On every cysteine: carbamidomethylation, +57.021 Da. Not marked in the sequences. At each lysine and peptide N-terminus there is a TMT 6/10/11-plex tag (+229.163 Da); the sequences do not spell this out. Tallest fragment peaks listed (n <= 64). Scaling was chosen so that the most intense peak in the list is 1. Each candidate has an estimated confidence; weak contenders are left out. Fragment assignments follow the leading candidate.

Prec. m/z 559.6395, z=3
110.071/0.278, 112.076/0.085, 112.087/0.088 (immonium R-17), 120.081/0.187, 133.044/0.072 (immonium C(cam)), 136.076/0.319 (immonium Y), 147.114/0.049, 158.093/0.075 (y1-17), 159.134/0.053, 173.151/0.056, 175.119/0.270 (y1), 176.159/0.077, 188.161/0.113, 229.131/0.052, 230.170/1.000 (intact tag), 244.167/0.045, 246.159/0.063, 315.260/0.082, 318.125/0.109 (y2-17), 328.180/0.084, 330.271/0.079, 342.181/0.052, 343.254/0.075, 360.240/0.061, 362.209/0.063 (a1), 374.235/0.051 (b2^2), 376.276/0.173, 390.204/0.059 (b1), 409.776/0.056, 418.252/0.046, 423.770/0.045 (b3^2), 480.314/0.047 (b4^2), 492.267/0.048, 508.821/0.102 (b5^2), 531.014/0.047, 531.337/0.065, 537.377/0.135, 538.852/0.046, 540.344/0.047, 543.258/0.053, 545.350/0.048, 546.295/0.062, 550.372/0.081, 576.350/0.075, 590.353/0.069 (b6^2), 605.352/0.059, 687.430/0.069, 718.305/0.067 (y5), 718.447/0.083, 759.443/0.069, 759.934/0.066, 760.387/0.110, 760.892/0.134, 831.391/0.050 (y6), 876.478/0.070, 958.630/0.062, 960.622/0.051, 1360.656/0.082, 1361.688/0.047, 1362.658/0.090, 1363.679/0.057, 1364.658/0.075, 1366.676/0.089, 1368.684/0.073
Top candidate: CKVLGYYCR
P(correct): 0.99
Modifications: only the fixed ones
Molecular formula: C69[13C]8H123N17[15N]2O18S2
Matched intensity: 40%
Backbone bonds with an ion: 7 of 8
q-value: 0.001
Source protein: Zinc finger CCHC domain-containing protein 24 (Zcchc24, B2RVL6)
Position in protein: 230-238
Order not fixed by the main ion series: Y7-C8

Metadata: Species: Mus musculus. Recorded for this sample: strain: C3H/10T1/2; material: cell lysate; extract: 4xS1m aptamer RNA pulldown, RNase A eluate. Peptides were generated by digestion with trypsin. Fragmentation was carried out by HCD, with LTQ Orbitrap Elite as the instrument.